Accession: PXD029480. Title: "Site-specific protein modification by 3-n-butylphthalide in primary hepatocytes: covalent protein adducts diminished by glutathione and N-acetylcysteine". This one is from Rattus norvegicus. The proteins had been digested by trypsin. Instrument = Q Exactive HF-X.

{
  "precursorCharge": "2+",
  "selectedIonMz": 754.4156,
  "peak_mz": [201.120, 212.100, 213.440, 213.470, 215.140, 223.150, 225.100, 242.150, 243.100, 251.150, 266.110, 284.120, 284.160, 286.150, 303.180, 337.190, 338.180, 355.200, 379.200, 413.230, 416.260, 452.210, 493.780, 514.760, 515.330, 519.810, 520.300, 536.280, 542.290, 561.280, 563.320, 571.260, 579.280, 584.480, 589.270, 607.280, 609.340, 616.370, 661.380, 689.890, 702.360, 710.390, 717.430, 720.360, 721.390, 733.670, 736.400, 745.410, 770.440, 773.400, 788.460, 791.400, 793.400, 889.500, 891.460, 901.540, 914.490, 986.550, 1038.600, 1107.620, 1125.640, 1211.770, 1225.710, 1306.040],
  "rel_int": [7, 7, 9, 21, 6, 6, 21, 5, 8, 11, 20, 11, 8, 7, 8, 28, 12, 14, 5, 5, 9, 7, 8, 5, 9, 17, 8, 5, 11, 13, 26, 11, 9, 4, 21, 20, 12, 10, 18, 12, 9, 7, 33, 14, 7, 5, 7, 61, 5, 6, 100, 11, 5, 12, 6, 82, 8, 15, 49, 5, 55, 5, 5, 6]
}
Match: EGPVSHLATTVLQR [99%]
Modifications: none; Share of listed intensity explained: 68%; Cleavages seen: 12 of 13; Protein match: Microsomal triglyceride transfer protein large subunit (Mttp, D4A1W8); Position in protein: 497-510; Protein's organism: Rattus norvegicus; Peptide ends: one end was not made by the enzyme; Residues whose order the peaks leave open: Q13-R14
Fragment annotation: 303.180 [y2], 416.260 [y3], 515.330 [y4], 616.370 [y5], 717.430 [y6], 788.460 [y7], 901.540 [y8], 1038.600 [y9], 519.810 [y9^2], 1125.640 [y10], 563.320 [y10^2], 661.380 [y12^2], 689.890 [y13^2], 284.120 [b3], 607.280 [b6], 720.360 [b7], 791.400 [b8], 286.150 [y2-NH3], 770.440 [y7-H2O], 1107.620 [y10-H2O], 266.110 [b3-H2O], 452.210 [b5-H2O], 589.270 [b6-H2O], 702.360 [b7-H2O], 773.400 [b8-H2O], 745.410 [precursor-H2O^2], 242.150 [internal LQ], 251.150 [internal HL], 284.160 [internal PVS], 338.180 [internal SHL]